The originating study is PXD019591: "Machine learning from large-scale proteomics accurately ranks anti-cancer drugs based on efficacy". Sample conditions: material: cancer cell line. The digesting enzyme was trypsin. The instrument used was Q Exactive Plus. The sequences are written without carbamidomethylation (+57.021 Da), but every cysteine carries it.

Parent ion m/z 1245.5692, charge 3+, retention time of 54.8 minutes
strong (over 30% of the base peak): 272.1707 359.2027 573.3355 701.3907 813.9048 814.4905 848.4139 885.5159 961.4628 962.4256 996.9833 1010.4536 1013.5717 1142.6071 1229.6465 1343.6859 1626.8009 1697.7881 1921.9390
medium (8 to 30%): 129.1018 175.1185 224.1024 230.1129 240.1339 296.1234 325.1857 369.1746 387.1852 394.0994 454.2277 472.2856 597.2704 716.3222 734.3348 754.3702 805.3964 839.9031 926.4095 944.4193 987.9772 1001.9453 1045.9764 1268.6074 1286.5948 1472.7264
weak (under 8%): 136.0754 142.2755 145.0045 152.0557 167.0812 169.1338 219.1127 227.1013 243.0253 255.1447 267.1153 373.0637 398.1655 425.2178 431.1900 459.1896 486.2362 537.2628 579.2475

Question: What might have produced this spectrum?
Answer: EKEPSYPMPVQETQAPES(ph)PGENSEQALQTLSPR (99%)

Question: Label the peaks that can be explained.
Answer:
175.1185	y(1)
272.1707	y(2)
359.2027	y(3)
472.2856	y(4)
573.3355	y(5)
701.3907	y(6)
885.5159	y(8)
1013.5717	y(9)
1142.6071	y(10)
1229.6465	y(11)
1343.6859	y(12)
1472.7264	y(13)
1626.8009	y(15)
813.9048	y(15)++
1010.4536	y(18)++
1045.9764	y(19)++
387.1852	b(3)
734.3348	b(6)
962.4256	b(8)
1286.5948	b(11)
255.1447	y(2)-NH3
805.3964	y(15)-NH3++
848.4139	y(16)-H3PO4++
1921.9390	y(18)-H3PO4
961.4628	y(18)-H3PO4++
1001.9453	y(18)-NH3++
996.9833	y(19)-H3PO4++
240.1339	b(2)-H2O
369.1746	b(3)-H2O
716.3222	b(6)-H2O
944.4193	b(8)-H2O
1268.6074	b(11)-H2O
1697.7881	b(15)-H2O
227.1013	int EP
230.1129	int TQ
325.1857	int PVQ
394.0994	int PES(ph)
398.1655	int PGEN
425.2178	int PMPV
454.2277	int PVQE
136.0754	imm(Y)

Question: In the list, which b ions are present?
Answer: b3, b6, b8 and b11.

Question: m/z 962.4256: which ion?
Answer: That's b(8) at m/z 962.4256, in other words the first 8 residues (EKEPSYPM), charge 1+.

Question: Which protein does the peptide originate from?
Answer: Mitochondrial antiviral-signaling protein (MAVS, Q7Z434), residues 135 to 167.

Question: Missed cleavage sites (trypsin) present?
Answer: Missed cleavages: 1; C-terminal to K2.